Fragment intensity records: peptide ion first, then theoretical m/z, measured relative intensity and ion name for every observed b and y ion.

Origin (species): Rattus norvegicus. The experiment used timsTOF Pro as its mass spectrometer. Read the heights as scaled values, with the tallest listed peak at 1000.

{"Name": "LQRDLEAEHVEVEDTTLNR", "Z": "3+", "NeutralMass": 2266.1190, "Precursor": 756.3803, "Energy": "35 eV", "mz_values": [413.725,503.294,513.278,546.775,596.309,604.341,626.362,656.828,660.831,710.365,719.368,721.350,755.405,756.868,826.442,848.411,877.931,882.924,947.479,955.484,1047.011,1076.522,1077.525,1092.543,1175.590], "intensity_values": [480,212,268,636,1000,318,197,470,677,394,298,419,51,374,141,278,485,344,268,177,207,273,313,348,151], "annotation": ["b_7²⁺","y_4","b_4","b_9²⁺","b_10²⁺","y_5","b_5","y_11²⁺","b_11²⁺","b_12²⁺","y_6","y_12²⁺","b_6","y_13²⁺","b_7","y_7","y_15²⁺","b_15²⁺","y_8","b_8","b_18²⁺","y_9","y_18²⁺","b_9","y_10"]}

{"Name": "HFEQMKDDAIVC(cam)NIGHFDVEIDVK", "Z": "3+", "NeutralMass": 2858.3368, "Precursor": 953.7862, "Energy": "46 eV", "mz_values": [285.135,361.208,414.177,474.292,579.793,603.335,608.277,657.811,673.276,693.357,702.403,801.371,817.430,851.390,948.430,964.499,1029.994,1101.557,1158.579,1159.561,1193.533,1215.546,1288.112,1357.123,1385.706,1588.688], "intensity_values": [424,1000,664,400,624,784,176,744,144,680,528,488,432,320,936,448,816,512,488,72,632,336,312,72,288,80], "annotation": ["b_2","y_3","b_3","y_4","y_10²⁺","y_5","b_10²⁺","b_11²⁺","b_5","y_12²⁺","y_6","b_6","y_7","b_14²⁺","b_16²⁺","y_8","y_18²⁺","y_9","y_10","y_20²⁺","b_20²⁺","b_10","y_22²⁺","b_23²⁺","y_12","b_13"]}

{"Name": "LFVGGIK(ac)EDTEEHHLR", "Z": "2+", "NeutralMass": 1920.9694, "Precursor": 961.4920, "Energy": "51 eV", "mz_values": [261.160,288.203,360.228,425.262,474.271,562.321,587.355,691.363,757.461,820.406,886.503,921.454,1001.530,1036.481,1165.523,1335.629,1448.713,1497.722,1505.734,1562.756], "intensity_values": [681,644,632,583,497,436,601,337,55,1000,55,399,356,393,307,288,245,209,294,301], "annotation": ["b_2","y_2","b_3","y_3","b_5","y_4","b_6","y_5","b_7","y_6","b_8","y_7","b_9","y_8","y_9","y_10","y_11","b_13","y_12","y_13"]}

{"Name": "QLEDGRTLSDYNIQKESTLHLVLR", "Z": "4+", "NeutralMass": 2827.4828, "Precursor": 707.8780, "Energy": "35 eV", "mz_values": [371.193,387.271,469.793,500.355,598.362,637.414,639.802,750.498,753.365,775.954,851.546,914.999,1067.621,1195.716,1392.639], "intensity_values": [536,191,627,436,609,227,545,200,764,1000,700,427,527,309,91], "annotation": ["b_3","y_3","y_8²⁺","y_4","y_10²⁺","y_5","b_11²⁺","y_6","b_13²⁺","y_13²⁺","y_7","y_15²⁺","y_9","y_10","b_12"]}

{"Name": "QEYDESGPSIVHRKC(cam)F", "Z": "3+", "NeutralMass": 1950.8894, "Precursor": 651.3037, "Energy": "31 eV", "mz_values": [423.724,572.308,600.819,644.335,708.856,747.372,766.370,809.295,846.440,847.901,912.423,959.524], "intensity_values": [625,257,799,889,458,285,812,90,236,1000,174,174], "annotation": ["y_6²⁺","y_9²⁺","y_10²⁺","y_11²⁺","y_12²⁺","y_5","y_13²⁺","b_7","y_6","y_14²⁺","y_15²⁺","y_7"]}

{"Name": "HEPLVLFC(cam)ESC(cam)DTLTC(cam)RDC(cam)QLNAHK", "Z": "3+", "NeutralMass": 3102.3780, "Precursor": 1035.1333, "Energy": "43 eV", "mz_values": [267.109,469.252,576.314,651.296,689.398,836.466,870.425,1134.467,1419.146,1483.667], "intensity_values": [807,613,613,677,602,1000,559,129,505,774], "annotation": ["b_2","y_4","b_5","y_10²⁺","b_6","b_7","y_7","y_18²⁺","y_23²⁺","y_24²⁺"]}